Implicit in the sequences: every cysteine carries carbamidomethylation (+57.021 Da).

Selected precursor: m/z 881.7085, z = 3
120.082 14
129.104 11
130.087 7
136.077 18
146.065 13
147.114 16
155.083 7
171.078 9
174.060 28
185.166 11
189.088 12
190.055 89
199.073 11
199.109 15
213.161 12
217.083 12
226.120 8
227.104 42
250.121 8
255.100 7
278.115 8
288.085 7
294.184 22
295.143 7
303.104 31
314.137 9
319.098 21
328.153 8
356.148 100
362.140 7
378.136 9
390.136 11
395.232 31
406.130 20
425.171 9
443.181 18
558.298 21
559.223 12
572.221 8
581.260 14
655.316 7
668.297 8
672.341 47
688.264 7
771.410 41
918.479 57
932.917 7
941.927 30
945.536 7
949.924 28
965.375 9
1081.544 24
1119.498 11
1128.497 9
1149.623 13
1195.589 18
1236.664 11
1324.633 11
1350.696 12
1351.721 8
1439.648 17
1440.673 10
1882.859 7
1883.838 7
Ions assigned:
147.11 → y1 +K
294.18 → y2 +F
395.23 → y3 +T
558.30 → y4 +Y
672.34 → y5 +N
771.41 → y6 +V
918.48 → y7 +F
1081.54 → y8 +Y
1195.59 → y9 +N
1324.63 → y10 +E
1439.65 → y11 +D
1882.86 → y16
941.93 → y16^2+
1119.50 → y19^2+ +PEE
190.06 → b1 +(+42.01)-M(+15.99)
319.10 → b2 +E
406.13 → b3 +S
129.10 → y1-H2O
130.09 → y1-NH3
655.32 → y5-NH3
932.92 → y16-H2O^2+
255.10 → b2-CH4SO
378.14 → a3
155.08 → internal PG
189.09 → internal ES-CO
199.07 → internal ES-H2O
199.11 → internal PE-CO
217.08 → internal ES
226.12 → internal PGA
227.10 → internal PE
250.12 → internal NY-CO
278.12 → internal NY
314.14 → internal ESP
356.15 → internal PEE
443.18 → internal ESPE
559.22 → internal PGASMD
581.26 → internal PEEPGA
120.08 → imm. F
136.08 → imm. Y
ID: (+42.01)-M(+15.99)ESPEEPGASMDENYFVNYTFK (90%); or (+42.01)-MESPEEPGASM(+15.99)DENYFVNYTFK (10%)
Explained intensity: 74% | Bond coverage: 15 of 21 | Protein match: Kelch repeat and BTB domain-containing protein 4 (KBTBD4, Q9NVX7) | Organism: Homo sapiens | Neutral mass: 2642.104 Da | Residues the ladder does not order: P4-E6, P7-M11

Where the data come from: The origin of the sample is Homo sapiens. Fragment ions were generated by HCD.